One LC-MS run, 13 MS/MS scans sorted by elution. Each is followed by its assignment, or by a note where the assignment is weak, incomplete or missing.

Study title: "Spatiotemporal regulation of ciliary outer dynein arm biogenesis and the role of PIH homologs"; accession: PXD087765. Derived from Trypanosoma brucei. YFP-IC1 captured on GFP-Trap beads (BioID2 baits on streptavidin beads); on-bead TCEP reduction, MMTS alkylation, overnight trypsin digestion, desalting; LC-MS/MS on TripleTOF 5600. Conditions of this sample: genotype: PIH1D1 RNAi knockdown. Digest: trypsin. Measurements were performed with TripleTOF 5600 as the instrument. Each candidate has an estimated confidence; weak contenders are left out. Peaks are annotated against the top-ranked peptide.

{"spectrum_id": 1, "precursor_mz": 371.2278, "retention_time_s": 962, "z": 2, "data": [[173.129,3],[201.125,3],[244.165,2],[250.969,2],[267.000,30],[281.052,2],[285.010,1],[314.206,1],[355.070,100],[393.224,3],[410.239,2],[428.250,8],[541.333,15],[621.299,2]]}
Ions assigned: no assignments
Candidates: no peptide assigned

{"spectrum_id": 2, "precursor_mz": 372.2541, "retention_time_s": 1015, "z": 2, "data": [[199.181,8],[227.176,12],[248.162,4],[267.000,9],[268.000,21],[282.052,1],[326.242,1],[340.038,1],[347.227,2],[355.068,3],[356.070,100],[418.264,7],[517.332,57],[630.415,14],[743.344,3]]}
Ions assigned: 248.162 = y2, 347.227 = y3, 418.264 = y4, 517.332 = y5, 630.415 = y6, 227.176 = b2, 326.242 = b3, 199.181 = a2
Candidates:
#1 LLVAVTK | confident
PTMs: none | Monoisotopic mass: 742.4953 Da | Source protein: 6-phosphofructo-2-kinase/fructose-2, 6-biphosphatase, putative (Tb03.48O8.70, Q582Y3)

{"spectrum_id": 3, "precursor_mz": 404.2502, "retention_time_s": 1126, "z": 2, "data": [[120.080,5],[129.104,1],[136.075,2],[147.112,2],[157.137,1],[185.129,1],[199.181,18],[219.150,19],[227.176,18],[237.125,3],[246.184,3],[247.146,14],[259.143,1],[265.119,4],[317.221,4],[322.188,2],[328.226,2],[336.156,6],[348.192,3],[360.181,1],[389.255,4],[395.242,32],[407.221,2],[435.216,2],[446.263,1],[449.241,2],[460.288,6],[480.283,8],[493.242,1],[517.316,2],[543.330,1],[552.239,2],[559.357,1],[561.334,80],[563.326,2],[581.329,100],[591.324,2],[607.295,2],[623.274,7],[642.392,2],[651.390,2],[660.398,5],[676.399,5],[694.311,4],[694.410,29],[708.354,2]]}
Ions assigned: 147.112 = y1, 246.184 = y2, 317.221 = y3, 480.283 = y4, 581.329 = y5, 694.410 = y6, 227.176 = b2, 328.226 = b3, 129.104 = y1-H2O, 563.326 = y5-H2O, 676.399 = y6-H2O, 199.181 = a2, 395.242 = precursor-H2O^2+, 237.125 = int. TY-CO, 265.119 = int. TY, 336.156 = int. TYA, 449.241 = int. LTYA, 136.075 = imm. Y
Candidates:
#1 LLTYAVK | fairly confident
PTMs: none | Monoisotopic mass: 806.4902 Da | Source protein: Uncharacterized protein (Tb05.30H13.330, Q57VD1)

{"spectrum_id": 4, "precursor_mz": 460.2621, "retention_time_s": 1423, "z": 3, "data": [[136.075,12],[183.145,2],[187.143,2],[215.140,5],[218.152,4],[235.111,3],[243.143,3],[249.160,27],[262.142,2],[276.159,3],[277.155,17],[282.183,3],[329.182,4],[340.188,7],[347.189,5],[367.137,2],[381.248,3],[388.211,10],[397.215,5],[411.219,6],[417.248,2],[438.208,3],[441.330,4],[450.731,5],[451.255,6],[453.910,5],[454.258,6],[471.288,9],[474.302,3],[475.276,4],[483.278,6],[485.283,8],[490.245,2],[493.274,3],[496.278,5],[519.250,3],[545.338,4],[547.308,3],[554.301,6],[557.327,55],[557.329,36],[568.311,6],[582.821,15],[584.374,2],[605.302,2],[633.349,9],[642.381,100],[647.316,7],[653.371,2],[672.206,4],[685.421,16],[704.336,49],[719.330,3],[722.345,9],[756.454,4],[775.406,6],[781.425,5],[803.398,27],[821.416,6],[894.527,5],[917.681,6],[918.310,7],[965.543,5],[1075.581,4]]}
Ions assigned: 417.248 = y3, 554.301 = y4, 653.371 = y5, 781.425 = y6, 894.527 = y7, 965.543 = y8, 483.278 = y8^2+, 547.308 = y9^2+, 582.821 = y10^2+, 633.349 = y11^2+, 215.140 = b2, 485.283 = b5, 1075.581 = y9-H2O, 397.215 = b4-NH3, 187.143 = a2, 454.258 = precursor-H2O^3+
Candidates:
#1 LTAQALQVHIER | fairly confident
PTMs: none | Monoisotopic mass: 1377.7728 Da | Source protein: Uncharacterized protein (Tb11.02.3910, Q385G0)

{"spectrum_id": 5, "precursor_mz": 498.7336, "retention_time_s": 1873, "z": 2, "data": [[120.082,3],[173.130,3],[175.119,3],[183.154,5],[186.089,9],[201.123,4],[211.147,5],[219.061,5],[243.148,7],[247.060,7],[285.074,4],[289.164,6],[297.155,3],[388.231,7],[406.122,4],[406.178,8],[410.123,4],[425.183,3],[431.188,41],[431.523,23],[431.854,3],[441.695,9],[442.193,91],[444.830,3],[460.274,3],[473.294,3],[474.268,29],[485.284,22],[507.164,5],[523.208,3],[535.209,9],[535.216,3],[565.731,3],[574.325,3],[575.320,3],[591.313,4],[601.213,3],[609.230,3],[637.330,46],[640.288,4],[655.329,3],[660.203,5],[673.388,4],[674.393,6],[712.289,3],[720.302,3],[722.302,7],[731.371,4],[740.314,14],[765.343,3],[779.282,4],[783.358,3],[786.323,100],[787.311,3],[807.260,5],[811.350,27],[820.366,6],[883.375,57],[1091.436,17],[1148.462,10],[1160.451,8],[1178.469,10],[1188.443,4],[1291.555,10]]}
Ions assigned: 175.119 = y1, 474.268 = y4, 637.330 = y5, 786.323 = y6, 883.375 = y7, 442.193 = y7^2+, 211.147 = b2, 523.208 = b4, 183.154 = a2, 219.061 = int. PC[Methylthio]-CO, 247.060 = int. PC[Methylthio], 410.123 = int. PC[Methylthio]Y
Candidates:
#1 LPC[Methylthio]YGIER | leaning

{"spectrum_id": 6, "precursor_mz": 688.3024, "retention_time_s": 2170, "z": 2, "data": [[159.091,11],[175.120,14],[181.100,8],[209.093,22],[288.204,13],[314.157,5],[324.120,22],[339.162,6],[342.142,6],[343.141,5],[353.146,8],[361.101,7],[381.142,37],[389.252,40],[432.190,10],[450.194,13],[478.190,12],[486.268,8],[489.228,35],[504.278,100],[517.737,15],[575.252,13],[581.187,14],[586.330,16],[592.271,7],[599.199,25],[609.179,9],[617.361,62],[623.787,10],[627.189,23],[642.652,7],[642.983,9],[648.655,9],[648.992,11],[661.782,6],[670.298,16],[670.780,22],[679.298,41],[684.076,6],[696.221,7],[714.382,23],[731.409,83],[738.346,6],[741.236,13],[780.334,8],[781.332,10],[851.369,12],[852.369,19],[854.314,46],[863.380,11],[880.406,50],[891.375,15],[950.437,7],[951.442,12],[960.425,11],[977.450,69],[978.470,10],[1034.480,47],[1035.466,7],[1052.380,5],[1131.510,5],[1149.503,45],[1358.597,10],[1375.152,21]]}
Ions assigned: 175.120 = y1, 288.204 = y2, 389.252 = y3, 504.278 = y4, 617.361 = y5, 731.409 = y6, 880.406 = y7, 977.450 = y8, 489.228 = y8^2+, 1034.480 = y9, 517.737 = y9^2+, 1149.503 = y10, 575.252 = y10^2+, 623.787 = y11^2+, 486.268 = y4-H2O, 714.382 = y6-NH3, 863.380 = y7-NH3, 432.190 = y7-NH3^2+, 960.425 = y8-NH3, 1131.510 = y10-H2O, 209.093 = b2-H2O, 324.120 = b3-H2O, 381.142 = b4-H2O, 478.190 = b5-H2O, 627.189 = b6-H2O, 741.236 = b7-H2O, 854.314 = b8-H2O, 679.298 = precursor-H2O^2+, 361.101 = int. PC[Methylthio]N, 1035.466 = y9 iso1
Candidates:
#1 EPDGPC[Methylthio]NIDTIR | confident
PTMs: methylthio (MMTS) blocking on C6 | Monoisotopic mass: 1374.5908 Da | Source protein: Dynein light chain (Tb10.70.2520, Q38BD2)

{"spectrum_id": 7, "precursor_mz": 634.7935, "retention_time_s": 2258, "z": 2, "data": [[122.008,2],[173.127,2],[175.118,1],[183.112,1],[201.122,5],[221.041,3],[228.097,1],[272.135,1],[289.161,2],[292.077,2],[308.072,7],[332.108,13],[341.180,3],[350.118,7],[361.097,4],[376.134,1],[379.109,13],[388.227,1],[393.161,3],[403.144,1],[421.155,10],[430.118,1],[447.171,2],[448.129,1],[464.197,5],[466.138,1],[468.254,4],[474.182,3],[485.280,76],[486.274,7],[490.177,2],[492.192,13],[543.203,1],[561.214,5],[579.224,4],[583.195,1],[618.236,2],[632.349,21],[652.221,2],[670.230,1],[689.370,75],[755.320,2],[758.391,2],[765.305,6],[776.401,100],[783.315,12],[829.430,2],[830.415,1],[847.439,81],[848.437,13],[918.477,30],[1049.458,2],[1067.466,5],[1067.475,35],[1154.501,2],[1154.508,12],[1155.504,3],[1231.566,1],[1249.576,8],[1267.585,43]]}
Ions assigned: no assignments
Candidates: none found

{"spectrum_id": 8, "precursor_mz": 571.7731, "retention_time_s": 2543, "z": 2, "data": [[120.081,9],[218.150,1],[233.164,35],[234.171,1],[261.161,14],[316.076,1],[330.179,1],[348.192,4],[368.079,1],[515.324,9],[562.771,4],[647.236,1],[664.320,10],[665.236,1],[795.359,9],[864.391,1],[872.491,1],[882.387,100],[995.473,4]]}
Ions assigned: 218.150 = y2, 515.324 = y5, 664.320 = y6, 795.359 = y7, 882.387 = y8, 995.473 = y9, 261.161 = b2, 348.192 = b3, 864.391 = y8-H2O, 330.179 = b3-H2O, 233.164 = a2, 562.771 = precursor-H2O^2+, 368.079 = int. SMC[Methylthio], 120.081 = imm. F, 234.171 = a2 iso1
Candidates:
#1 FISMC[Methylthio]PSIAK | fairly confident
PTMs: methylthio (MMTS) blocking on C5 | Monoisotopic mass: 1141.5334 Da | Source protein: Leucine-rich repeat protein (LRRP) (Tb06.28F21.280, Q581E9)

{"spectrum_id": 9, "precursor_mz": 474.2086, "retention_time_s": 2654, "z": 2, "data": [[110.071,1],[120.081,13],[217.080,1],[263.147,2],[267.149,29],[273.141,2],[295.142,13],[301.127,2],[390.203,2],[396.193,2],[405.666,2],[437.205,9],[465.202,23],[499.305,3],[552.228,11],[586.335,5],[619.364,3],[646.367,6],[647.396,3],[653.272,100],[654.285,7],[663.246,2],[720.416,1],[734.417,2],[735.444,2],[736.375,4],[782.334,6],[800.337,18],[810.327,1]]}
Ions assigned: 437.205 = y3, 552.228 = y4, 653.272 = y5, 800.337 = y6, 295.142 = b2, 396.193 = b3, 782.334 = y6-H2O, 267.149 = a2, 465.202 = precursor-H2O^2+, 217.080 = int. TD, 120.081 = imm. F, 654.285 = y5 iso1
Candidates:
#1 FFTDC[Methylthio]LR | leaning

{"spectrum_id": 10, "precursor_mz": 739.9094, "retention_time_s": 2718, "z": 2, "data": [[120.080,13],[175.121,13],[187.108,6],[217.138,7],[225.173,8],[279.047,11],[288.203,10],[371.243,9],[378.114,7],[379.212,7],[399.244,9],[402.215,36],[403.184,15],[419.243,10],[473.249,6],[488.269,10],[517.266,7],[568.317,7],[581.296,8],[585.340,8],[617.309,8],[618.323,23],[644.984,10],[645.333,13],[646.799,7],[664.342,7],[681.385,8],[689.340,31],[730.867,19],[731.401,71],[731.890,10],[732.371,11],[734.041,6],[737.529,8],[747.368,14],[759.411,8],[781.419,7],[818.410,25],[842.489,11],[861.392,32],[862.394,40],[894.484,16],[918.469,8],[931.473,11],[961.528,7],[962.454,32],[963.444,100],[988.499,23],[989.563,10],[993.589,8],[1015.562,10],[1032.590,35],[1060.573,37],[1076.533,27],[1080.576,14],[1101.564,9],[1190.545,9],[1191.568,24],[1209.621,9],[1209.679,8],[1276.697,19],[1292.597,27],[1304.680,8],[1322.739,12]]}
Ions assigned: 175.121 = y1, 419.243 = y3, 781.419 = y7, 894.484 = y8, 993.589 = y9, 1080.576 = y10, 1209.621 = y11, 1322.739 = y12, 399.244 = b3, 585.340 = b5, 842.489 = b8, 989.563 = b9, 1060.573 = b10, 1304.680 = b12, 402.215 = y3-NH3, 473.249 = y4-NH3, 488.269 = y9-H2O^2+, 568.317 = b5-NH3, 681.385 = b6-NH3, 371.243 = a3, 1032.590 = a10, 731.401 = precursor-NH3^2+, 120.080 = imm. F, 731.890 = precursor-NH3^2+ iso1
Candidates:
#1 RLESVLGSFAPFR | confident
PTMs: none | Monoisotopic mass: 1477.8041 Da | Source protein: ATP-dependent RNA helicase, putative (Tb11.02.1930, Q385X9)

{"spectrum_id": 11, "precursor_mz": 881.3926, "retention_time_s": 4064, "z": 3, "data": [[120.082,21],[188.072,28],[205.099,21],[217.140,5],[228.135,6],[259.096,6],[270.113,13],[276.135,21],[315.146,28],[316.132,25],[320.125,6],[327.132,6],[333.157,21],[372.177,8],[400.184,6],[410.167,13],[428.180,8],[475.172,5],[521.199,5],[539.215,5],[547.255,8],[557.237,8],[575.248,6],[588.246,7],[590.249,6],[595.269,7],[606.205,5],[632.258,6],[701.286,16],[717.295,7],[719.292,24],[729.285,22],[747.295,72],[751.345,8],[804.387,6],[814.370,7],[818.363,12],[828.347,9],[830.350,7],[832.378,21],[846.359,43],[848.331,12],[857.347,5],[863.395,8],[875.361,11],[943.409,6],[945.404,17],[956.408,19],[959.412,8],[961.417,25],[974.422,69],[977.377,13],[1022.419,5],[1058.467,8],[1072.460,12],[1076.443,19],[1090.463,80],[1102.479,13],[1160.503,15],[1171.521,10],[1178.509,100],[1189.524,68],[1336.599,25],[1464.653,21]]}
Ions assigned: 205.099 = y1, 333.157 = y2, 547.255 = y4, 751.345 = y6, 1178.509 = y11, 590.249 = b5, 719.292 = b6, 832.378 = b7, 961.417 = b8, 1090.463 = b9, 1189.524 = b10, 1336.599 = b11, 1464.653 = b12, 315.146 = y2-H2O, 316.132 = y2-NH3, 1160.503 = y11-H2O, 701.286 = b6-H2O, 814.370 = b7-H2O, 943.409 = b8-H2O, 1072.460 = b9-H2O, 1171.521 = b10-H2O, 217.140 = a2, 804.387 = a7, 228.135 = int. VQ, 259.096 = int. EE, 270.113 = int. PGD, 276.135 = int. FQ, 320.125 = int. FGD, 327.132 = int. PGDG, 372.177 = int. EEL, 400.184 = int. GDVQ, 428.180 = int. PGDGT, 475.172 = int. TDEE, 575.248 = int. PGDGTF, 120.082 = imm. F
Candidates:
#1 IMTDEELEEVFQPGDGTFGDVQW | confident
PTMs: none | Monoisotopic mass: 2641.1530 Da | Source protein: Carbamoyl phosphate synthase arginine-specific large chain (Tb05.6E7.720, Q57U86)

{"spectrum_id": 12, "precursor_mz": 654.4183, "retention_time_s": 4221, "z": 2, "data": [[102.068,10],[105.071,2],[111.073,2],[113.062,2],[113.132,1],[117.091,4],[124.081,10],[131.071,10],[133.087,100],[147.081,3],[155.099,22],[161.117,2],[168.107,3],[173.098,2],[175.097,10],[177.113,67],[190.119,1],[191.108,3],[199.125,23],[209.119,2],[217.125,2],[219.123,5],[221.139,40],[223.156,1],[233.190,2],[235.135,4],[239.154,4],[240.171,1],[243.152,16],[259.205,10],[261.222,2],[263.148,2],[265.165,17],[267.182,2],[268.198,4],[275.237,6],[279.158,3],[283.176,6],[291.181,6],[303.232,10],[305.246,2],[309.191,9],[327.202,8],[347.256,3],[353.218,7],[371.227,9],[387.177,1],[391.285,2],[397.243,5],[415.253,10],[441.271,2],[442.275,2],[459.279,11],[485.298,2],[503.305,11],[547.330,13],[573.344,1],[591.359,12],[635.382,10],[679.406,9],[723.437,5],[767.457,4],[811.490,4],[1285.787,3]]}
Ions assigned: no assignments
Candidates: no confident match

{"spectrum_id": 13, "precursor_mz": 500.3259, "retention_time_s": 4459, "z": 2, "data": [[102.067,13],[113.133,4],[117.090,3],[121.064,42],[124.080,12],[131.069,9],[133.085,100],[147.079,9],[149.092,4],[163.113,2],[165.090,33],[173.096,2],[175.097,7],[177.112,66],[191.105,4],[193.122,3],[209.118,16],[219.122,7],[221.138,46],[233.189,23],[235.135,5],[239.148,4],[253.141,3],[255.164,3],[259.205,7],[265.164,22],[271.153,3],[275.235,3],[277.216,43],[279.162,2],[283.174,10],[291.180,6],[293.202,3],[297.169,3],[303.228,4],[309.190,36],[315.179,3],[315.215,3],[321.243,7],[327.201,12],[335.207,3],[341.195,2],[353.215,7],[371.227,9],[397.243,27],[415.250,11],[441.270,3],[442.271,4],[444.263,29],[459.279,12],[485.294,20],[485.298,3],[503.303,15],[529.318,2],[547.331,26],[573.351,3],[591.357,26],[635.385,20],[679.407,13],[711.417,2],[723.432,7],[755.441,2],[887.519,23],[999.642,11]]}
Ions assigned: no assignments
Candidates: no reliable match